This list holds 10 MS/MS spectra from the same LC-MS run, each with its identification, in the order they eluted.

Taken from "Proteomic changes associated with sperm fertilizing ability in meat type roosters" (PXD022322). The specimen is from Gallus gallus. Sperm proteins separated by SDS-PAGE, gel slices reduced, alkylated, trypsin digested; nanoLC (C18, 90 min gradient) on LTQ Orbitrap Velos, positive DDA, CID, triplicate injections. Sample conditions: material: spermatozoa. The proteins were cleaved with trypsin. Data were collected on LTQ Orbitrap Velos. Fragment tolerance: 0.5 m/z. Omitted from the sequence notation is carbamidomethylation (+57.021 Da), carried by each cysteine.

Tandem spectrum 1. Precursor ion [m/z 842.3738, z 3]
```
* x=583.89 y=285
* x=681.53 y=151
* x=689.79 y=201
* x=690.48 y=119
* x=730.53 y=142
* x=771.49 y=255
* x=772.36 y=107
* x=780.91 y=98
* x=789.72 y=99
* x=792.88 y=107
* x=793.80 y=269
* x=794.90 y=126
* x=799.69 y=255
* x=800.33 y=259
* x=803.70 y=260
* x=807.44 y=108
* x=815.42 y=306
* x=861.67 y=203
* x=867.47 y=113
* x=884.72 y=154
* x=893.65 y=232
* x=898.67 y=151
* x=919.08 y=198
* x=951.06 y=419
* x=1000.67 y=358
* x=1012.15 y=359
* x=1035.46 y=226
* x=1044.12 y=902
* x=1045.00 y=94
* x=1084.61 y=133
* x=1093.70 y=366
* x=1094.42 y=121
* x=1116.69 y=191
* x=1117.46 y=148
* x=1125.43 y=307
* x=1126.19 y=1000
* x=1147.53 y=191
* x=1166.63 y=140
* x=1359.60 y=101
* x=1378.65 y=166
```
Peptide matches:
#1 M[+15.9949]KYSVDDEYPDLSVHNNHM[+15.9949]AK | confident, 99%
Mass error: -0.1 ppm
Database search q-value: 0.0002
Neutral mass: 2524.100 Da
Peak annotations: 583.89: y10++, 689.79: y12++, 730.53: y6, 771.49: y13++ or b13-H2O++, 793.80: b20+++ or y20+++, 867.47: y7, 893.65: y15++, 898.67: b15++, 951.06: y16++, 1000.67: y17++, 1012.15: b17++, 1044.12: y18++, 1116.69: y19-H2O++, 1125.43: y19++, 1147.53: b9, 1166.63: y10, 1359.60: b11, 1378.65: y12

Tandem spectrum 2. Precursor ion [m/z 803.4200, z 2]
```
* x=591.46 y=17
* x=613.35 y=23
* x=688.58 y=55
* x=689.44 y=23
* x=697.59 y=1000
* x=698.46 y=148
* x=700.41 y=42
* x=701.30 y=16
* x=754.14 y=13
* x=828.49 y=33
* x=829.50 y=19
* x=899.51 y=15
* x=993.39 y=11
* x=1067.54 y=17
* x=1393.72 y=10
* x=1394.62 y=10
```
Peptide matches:
#1 VIPDGGPAAQSPQNVR | confident, 99%
Mass error: -1.0 ppm
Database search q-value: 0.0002
Neutral mass: 1604.825 Da
Peak annotations: 613.35: y5, 688.58: y14-H2O++, 697.59: y14++, 700.41: y6, 701.30: y6 13C, 828.49: y7, 829.50: y7 13C

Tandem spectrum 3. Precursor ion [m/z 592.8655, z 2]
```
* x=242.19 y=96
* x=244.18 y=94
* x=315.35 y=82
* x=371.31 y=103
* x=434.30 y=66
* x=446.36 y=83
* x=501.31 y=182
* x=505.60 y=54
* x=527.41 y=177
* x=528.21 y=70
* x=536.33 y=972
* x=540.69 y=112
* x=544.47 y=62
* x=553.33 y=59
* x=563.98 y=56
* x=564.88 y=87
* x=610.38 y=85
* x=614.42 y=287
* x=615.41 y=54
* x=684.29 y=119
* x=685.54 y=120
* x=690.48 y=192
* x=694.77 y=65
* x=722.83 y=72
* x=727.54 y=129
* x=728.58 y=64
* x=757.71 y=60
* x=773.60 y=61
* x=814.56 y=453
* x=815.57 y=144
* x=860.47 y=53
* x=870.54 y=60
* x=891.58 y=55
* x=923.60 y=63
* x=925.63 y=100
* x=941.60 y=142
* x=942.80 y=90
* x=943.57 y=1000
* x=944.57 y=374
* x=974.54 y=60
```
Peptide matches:
#1 LKESLLSVAPK | confident, 99%
Mass error: -1.0 ppm
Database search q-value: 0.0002
Neutral mass: 1183.716 Da
Peak annotations: 242.19: b2, 244.18: y2, 315.35: y3, 371.31: b3, 501.31: y5, 527.41: y10-H2O++, 536.33: y10++, 553.33: b5-H2O, 614.42: y6, 615.41: y6 13C, 727.54: y7, 728.58: y7 13C, 814.56: y8, 815.57: y8 13C, 870.54: b8, 923.60: b9-H2O, 925.63: y9-H2O, 941.60: b9, 942.80: b9 13C, 943.57: y9, 944.57: y9 13C

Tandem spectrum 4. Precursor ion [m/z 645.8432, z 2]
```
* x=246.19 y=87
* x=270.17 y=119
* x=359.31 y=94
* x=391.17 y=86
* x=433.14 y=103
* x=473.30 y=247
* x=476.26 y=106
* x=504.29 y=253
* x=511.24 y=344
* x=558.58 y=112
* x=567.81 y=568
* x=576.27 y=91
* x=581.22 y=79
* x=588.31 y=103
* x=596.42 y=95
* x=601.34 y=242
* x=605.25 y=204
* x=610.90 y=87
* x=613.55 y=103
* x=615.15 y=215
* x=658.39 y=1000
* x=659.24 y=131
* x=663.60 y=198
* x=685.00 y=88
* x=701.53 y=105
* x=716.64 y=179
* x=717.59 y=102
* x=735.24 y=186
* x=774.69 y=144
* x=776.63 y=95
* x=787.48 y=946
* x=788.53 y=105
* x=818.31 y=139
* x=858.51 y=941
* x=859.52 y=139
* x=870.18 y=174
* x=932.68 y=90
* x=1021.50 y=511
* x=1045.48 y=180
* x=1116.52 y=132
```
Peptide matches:
#1 GVIYAEGQNLAR | confident, 99%
Mass error: -0.7 ppm
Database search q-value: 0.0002
Neutral mass: 1289.672 Da
Peak annotations: 246.19: y2, 270.17: b3, 359.31: y3, 433.14: b4, 473.30: y4, 476.26: a5, 504.29: b5, 511.24: y9++, 567.81: y10++, 601.34: y5, 658.39: y6, 659.24: y6 13C, 787.48: y7, 788.53: y7 13C, 818.31: b8, 858.51: y8, 859.52: y8 13C, 1021.50: y9, 1045.48: b10, 1116.52: b11

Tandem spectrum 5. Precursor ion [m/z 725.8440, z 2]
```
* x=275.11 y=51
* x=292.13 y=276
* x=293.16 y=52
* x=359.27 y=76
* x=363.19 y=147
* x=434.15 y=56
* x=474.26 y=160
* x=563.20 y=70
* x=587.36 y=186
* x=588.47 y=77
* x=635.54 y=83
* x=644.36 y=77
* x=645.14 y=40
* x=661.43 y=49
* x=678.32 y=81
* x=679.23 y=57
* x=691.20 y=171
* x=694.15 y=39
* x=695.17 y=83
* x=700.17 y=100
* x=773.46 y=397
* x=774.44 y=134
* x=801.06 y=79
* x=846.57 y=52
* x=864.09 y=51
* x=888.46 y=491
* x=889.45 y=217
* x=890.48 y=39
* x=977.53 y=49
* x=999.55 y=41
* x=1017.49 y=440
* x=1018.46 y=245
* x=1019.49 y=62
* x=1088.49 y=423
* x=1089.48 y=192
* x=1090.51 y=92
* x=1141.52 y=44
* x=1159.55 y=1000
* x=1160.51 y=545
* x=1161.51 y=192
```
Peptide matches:
#1 YQAAEDGELDLAR | confident, 99%
Mass error: -0.1 ppm
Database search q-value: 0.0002
Neutral mass: 1449.673 Da
Peak annotations: 275.11: b2-NH3, 292.13: b2, 359.27: y3, 363.19: b3, 434.15: b4, 474.26: y4, 563.20: b5, 587.36: y5, 588.47: y5 13C, 635.54: y12-H2O++, 644.36: y12++, 678.32: b6, 773.46: y7, 774.44: y7 13C, 888.46: y8, 889.45: y8 13C, 977.53: b9, 999.55: y9-H2O, 1017.49: y9, 1018.46: y9 13C, 1088.49: y10, 1089.48: y10 13C, 1141.52: y11-H2O, 1159.55: y11, 1160.51: y11 13C

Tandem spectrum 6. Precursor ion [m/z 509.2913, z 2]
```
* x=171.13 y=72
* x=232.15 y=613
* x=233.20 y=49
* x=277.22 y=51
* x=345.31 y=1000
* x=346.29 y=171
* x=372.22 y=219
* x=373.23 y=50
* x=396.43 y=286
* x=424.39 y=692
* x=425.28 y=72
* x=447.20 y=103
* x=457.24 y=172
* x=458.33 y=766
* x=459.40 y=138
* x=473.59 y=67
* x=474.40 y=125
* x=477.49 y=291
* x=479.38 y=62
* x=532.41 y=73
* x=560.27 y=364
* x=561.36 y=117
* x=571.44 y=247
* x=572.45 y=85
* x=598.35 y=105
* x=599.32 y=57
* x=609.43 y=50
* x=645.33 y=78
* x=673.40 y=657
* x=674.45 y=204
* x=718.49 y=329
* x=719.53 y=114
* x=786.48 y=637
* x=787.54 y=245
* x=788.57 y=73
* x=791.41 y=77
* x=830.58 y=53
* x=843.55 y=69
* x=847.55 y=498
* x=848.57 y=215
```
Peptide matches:
#1 AVEM[+15.9949]LIIGR | confident, 99%
Mass error: -0.8 ppm
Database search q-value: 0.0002
Neutral mass: 1016.568 Da
Peak annotations: 171.13: b2, 232.15: y2, 345.31: y3, 424.39: y7++, 447.20: b4, 458.33: y4, 459.40: y4 13C, 532.41: a5, 560.27: b5, 561.36: b5 13C, 571.44: y5, 572.45: y5 13C, 645.33: a6, 673.40: b6, 674.45: b6 13C, 718.49: y6, 719.53: y6 13C, 786.48: b7, 787.54: b7 13C, 830.58: y7-NH3, 843.55: b8, 847.55: y7, 848.57: y7 13C

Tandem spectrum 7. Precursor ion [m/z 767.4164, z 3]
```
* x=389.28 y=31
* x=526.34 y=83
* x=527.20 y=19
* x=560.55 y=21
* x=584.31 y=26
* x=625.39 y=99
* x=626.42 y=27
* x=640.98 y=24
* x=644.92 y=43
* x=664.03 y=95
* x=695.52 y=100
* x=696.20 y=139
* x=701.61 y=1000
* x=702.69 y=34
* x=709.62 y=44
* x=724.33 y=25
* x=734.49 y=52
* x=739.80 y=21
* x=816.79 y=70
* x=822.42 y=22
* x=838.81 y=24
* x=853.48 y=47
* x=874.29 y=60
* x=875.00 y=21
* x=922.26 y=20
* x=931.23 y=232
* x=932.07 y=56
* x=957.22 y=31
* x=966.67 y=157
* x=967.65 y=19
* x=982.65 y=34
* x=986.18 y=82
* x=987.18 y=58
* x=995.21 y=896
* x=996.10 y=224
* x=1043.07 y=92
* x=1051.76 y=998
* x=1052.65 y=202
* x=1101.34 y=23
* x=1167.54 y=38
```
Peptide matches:
#1 VVIGANDLTHLGQEVEVHTIR | confident, 99%
Mass error: -0.5 ppm
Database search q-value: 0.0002
Neutral mass: 2299.227 Da
Peak annotations: 389.28: y3, 526.34: y4, 527.20: y4 13C, 584.31: y10++, 625.39: y5, 626.42: y5 13C, 640.98: y11++, 664.03: y18+++, 695.52: y19-H2O+++, 701.61: y19+++, 724.33: b14++, 853.48: y7, 931.23: y16++, 966.67: y17++, 982.65: y8, 986.18: y18-H2O++, 995.21: y18++, 1051.76: y19++, 1101.34: y20++, 1167.54: y10

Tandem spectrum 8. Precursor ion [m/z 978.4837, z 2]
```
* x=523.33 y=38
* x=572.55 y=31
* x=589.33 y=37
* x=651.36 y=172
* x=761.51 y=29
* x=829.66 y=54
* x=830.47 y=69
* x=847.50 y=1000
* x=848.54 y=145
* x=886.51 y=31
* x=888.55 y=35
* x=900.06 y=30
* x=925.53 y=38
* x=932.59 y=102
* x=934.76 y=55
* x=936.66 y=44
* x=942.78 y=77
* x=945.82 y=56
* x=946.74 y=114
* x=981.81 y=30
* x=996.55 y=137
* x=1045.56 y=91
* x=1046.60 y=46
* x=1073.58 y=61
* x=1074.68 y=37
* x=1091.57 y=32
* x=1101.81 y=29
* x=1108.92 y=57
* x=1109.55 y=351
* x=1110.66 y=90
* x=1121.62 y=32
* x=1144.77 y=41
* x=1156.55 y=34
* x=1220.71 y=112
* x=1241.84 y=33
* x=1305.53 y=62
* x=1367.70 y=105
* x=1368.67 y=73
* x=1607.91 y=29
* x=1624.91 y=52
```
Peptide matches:
#1 LAM[+15.9949]QEFM[+15.9949]ILPVGADNFK | confident, 99%
Mass error: -0.2 ppm
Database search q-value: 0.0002
Neutral mass: 1954.953 Da
Peak annotations: 523.33: y4, 589.33: b5, 651.36: y6, 830.47: y8-NH3, 847.50: y8, 848.54: y8 13C, 886.51: y15++, 996.55: b8, 1073.58: y10, 1074.68: y10 13C, 1091.57: b9-H2O, 1109.55: b9, 1110.66: b9 13C, 1220.71: y11, 1367.70: y12, 1368.67: y12 13C, 1607.91: y14-NH3, 1624.91: y14

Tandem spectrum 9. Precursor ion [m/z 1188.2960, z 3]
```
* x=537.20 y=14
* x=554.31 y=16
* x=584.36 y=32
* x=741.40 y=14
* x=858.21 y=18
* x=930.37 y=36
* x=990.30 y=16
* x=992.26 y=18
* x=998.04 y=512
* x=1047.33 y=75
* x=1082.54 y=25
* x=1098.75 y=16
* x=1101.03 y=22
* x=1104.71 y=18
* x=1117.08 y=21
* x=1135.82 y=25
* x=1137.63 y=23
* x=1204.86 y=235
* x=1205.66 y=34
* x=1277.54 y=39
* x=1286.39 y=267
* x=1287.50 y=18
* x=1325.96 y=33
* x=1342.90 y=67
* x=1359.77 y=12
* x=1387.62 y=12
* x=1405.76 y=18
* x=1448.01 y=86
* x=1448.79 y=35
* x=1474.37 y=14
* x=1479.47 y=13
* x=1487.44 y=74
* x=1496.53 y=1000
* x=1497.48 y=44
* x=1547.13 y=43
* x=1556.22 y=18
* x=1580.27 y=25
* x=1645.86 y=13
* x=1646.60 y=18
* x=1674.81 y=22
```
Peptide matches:
#1 NTGPTTPPLIYPFAPHPEELSLSRVTLSCLVR | probable, 90%
Mass error: +0.2 ppm
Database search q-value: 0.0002
Neutral mass: 3561.866 Da
Peak annotations: 998.04: y26+++, 1047.33: y18++, 1082.54: y19++, 1137.63: b11-H2O, 1204.86: y21++, 1286.39: y22++, 1342.90: y23++, 1448.01: y25++, 1487.44: y26-H2O++, 1496.53: y26++, 1547.13: y27++, 1674.81: y30++

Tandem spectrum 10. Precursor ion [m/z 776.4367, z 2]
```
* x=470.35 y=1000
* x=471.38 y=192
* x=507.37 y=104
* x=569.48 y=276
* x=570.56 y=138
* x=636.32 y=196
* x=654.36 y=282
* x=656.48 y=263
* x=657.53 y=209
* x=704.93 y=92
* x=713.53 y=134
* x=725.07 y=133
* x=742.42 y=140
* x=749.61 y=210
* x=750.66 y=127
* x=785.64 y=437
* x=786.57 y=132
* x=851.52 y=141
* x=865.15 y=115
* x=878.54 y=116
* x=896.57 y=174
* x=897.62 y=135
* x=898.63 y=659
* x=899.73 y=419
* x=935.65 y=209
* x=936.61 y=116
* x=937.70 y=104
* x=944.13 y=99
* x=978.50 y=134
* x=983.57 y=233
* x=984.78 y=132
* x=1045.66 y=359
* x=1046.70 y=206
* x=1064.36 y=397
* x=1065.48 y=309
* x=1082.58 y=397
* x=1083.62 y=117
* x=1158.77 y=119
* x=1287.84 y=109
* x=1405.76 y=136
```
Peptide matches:
#1 TYELFIESVPLLK | confident, 99%
Mass error: -0.5 ppm
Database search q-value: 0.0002
Neutral mass: 1550.859 Da
Peak annotations: 470.35: y4, 471.38: y4 13C, 507.37: b4, 569.48: y5, 570.56: y5 13C, 636.32: b5-H2O, 654.36: b5, 656.48: y6, 785.64: y7, 786.57: y7 13C, 878.54: b7-H2O, 896.57: b7, 898.63: y8, 899.73: y8 13C, 983.57: b8, 1045.66: y9, 1046.70: y9 13C, 1082.58: b9, 1083.62: b9 13C, 1158.77: y10, 1287.84: y11, 1405.76: b12